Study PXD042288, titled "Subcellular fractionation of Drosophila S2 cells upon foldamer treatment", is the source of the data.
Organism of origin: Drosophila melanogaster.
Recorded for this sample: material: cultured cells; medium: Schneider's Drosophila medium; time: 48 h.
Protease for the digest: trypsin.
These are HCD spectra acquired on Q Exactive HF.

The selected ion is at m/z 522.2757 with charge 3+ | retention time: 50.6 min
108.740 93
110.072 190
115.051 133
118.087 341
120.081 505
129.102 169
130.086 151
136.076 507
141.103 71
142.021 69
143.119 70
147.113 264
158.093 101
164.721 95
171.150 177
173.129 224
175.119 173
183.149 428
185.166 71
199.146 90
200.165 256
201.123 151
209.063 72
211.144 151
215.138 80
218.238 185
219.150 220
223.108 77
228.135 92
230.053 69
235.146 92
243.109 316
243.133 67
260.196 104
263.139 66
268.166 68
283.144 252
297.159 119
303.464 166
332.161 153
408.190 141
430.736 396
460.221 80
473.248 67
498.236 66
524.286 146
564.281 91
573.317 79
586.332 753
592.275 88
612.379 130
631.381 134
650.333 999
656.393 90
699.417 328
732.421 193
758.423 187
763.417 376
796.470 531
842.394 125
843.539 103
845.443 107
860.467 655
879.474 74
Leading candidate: GGQVYSIPLGGM[Oxidation]LTR
Match probability: 0.99
Elemental formula: C68H113N19O21S | Backbone bonds with an ion: 8 of 14 | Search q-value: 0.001 | Protein: Proteasome subunit beta (Prosbeta1, Q95SA6) | Protein's organism: Drosophila melanogaster | Measured neutral mass: 1563.805 Da | Residues whose order the peaks leave open: V4-S6, G11-T14
Peaks accounted for: 650.333 is y6; 586.332 is y6-CH4SO; 860.467 is y8; 796.470 is y8-CH4SO; 136.076 is imm. Y; 430.736 is y8 2+; 763.417 is y7; 699.417 is y7-CH4SO; 243.109 is b3; 175.119 is y1; 115.051 is b2; 297.159 is y5 2+; 158.093 is y1-NH3; 228.135 is LGG internal; 564.281 is a6; 592.275 is b6; 268.166 is PLG internal